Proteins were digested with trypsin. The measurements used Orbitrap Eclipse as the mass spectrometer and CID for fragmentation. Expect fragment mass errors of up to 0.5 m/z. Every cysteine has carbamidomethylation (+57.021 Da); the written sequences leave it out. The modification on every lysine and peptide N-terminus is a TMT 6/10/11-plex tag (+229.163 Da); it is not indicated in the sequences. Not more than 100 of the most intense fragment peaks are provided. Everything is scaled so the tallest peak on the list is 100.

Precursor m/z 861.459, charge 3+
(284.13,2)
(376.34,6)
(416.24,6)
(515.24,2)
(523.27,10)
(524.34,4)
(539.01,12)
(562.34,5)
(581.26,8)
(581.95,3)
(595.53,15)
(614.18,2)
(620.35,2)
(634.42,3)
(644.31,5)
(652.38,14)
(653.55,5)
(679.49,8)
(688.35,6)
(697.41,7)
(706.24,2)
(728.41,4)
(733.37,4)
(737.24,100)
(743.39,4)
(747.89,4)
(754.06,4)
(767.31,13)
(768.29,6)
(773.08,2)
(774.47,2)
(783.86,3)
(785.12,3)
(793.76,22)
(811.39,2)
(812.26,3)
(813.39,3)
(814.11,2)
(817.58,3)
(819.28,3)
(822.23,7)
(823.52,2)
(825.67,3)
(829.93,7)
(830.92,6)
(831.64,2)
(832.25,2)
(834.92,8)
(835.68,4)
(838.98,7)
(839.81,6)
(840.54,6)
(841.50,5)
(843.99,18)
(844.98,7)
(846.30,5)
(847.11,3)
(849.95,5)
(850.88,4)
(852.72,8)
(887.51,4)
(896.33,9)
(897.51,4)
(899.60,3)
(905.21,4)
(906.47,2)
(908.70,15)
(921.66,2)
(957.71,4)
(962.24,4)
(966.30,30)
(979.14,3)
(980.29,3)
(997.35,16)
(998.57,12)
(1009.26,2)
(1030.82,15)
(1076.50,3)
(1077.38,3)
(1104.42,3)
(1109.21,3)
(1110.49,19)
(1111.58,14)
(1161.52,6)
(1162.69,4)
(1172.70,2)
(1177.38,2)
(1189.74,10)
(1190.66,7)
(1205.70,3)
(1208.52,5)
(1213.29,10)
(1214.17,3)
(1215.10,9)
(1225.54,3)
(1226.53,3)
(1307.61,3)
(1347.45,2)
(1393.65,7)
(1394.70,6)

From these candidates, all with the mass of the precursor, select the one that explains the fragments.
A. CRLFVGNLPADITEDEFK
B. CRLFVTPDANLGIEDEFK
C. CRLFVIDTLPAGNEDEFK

Answer: A

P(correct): 0.99
Labelled peaks: [(523.27, "y2"), (524.34, "y2 isotope"), (539.01, "b7(2+)"), (595.53, "b8(2+)"), (652.38, "y3"), (653.55, "y3 isotope"), (679.49, "b10(2+)"), (697.41, "y10(2+)"), (737.24, "b11(2+)"), (767.31, "y4"), (768.29, "y4 isotope"), (793.76, "b12(2+)"), (843.99, "b13(2+)"), (896.33, "y5"), (897.51, "y5 isotope"), (908.70, "b14(2+)"), (966.30, "b15(2+)"), (997.35, "y6"), (1030.82, "b16(2+)"), (1076.50, "b7"), (1110.49, "y7"), (1111.58, "y7 isotope"), (1189.74, "b8"), (1190.66, "b8 isotope"), (1208.52, "y8-NH3"), (1225.54, "y8"), (1226.53, "y8 isotope"), (1393.65, "y10"), (1394.70, "y10 isotope")]